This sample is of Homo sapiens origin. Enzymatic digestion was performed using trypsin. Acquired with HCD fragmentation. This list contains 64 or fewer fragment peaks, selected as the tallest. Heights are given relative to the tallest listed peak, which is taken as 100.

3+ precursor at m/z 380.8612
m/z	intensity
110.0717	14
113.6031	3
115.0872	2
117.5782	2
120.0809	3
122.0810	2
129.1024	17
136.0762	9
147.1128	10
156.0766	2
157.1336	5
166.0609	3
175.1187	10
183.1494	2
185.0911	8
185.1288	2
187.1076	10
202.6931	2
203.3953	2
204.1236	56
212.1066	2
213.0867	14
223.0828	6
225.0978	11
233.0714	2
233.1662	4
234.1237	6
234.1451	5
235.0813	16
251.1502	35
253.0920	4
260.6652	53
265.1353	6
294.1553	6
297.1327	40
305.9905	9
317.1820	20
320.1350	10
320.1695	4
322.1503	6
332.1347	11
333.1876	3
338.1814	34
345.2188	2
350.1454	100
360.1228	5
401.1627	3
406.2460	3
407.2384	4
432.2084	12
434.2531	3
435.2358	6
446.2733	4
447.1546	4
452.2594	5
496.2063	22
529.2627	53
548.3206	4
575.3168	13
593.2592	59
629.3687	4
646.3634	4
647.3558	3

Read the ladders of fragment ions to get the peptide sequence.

A neutral mass of 1139.562 Da follows from the precursor at m/z 380.8612 with charge 3+.

Beginning at water plus a proton (19.018), read the y ions from the C-terminus:
y1 147.1128: +128.0950 = K
y2 234.1451: +87.0323 = S
y4 496.2063: +262.0612 = a gap that may be D + M(+15.99), or M + M (this step gives no order)
y5 593.2592: +97.0529 = P
How far from the last y ion to MH+? 547.31 = a stretch that the mass alone does not identify

b ladder, starting at 1.007 for a proton, read from the N-terminus:
b2 251.1502: +250.1429 = a gap that may be H + L/I (this step gives no order)
b3 338.1814: +87.0312 = S
b4 435.2358: +97.0544 = P
b5 548.3206: +113.0848 = L/I

Result: (250.1429 Da)SPLP(262.0612 Da)SK, incomplete where a mass is shown. L = Leu or Ile.

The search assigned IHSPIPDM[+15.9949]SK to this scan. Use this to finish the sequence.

250.1429 = IH (calculated 250.143)
262.0612 = DM[+15.9949] (calculated 262.062)
The whole peptide comes to 1139.564 Da, against 1139.562 measured.

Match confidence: very strong
Peak identities: 147.1128 -> y1, 234.1451 -> y2, 117.5782 -> y2++, 496.2063 -> y4, 593.2592 -> y5, 297.1327 -> y5++, 251.1502 -> b2, 338.1814 -> b3, 435.2358 -> b4, 548.3206 -> b5, 129.1024 -> y1-H2O, 317.1820 -> y3-CH4SO, 432.2084 -> y4-CH4SO, 529.2627 -> y5-CH4SO, 265.1353 -> y5-CH4SO++, 320.1695 -> b3-H2O, 407.2384 -> a4, 322.1503 -> internal HSP, 360.1228 -> internal PDM[+15.9949], 447.1546 -> internal PDM[+15.9949]S, 110.0717 -> imm. H